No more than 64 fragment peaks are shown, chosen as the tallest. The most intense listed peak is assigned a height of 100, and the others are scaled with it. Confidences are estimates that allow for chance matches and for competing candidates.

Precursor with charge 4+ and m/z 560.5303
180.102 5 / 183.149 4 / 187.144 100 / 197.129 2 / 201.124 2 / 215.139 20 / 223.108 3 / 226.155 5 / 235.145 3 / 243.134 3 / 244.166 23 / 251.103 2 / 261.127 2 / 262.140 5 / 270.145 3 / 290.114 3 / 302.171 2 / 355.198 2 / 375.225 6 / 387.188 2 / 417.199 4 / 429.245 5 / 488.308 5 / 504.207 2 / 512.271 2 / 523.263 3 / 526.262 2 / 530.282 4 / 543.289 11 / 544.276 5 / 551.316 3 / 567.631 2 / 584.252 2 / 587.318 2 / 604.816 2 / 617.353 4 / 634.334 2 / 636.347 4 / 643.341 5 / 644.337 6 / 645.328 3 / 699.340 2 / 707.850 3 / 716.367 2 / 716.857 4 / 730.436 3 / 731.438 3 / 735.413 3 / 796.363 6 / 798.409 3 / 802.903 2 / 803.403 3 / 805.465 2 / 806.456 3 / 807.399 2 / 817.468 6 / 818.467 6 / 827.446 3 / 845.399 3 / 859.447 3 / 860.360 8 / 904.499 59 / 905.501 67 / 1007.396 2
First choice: N(deam)GSYVLHRPLFM(ox)YTNGQPK
Conf.: 0.40
Could also be: none in contention
Observed mass: 2238.092 Da
Marked peaks: 244.166 [y2]; 543.289 [y5]; 644.337 [y6]; 429.245 [y4]; 643.341 [b11^2]; 226.155 [y2-H2O]; 716.857 [b12^2]; 859.447 [y14^2]; 803.403 [y13^2 isotope]; 707.850 [b12-H2O^2]; 827.446 [y14-CH4SO^2]; 802.903 [y13^2]; 526.262 [y5-NH3]; 807.399 [y7]; 634.334 [b11-H2O^2]; 504.207 [b5-H2O]; 355.198 [y3-NH3]

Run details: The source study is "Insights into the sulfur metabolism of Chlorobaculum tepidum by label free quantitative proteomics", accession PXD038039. organism=Chlorobaculum tepidum TLS. Conditions of this sample: material: whole cell lysate; time: 20 hours post incubation. Protease used: trypsin. Fragmentation was carried out by HCD.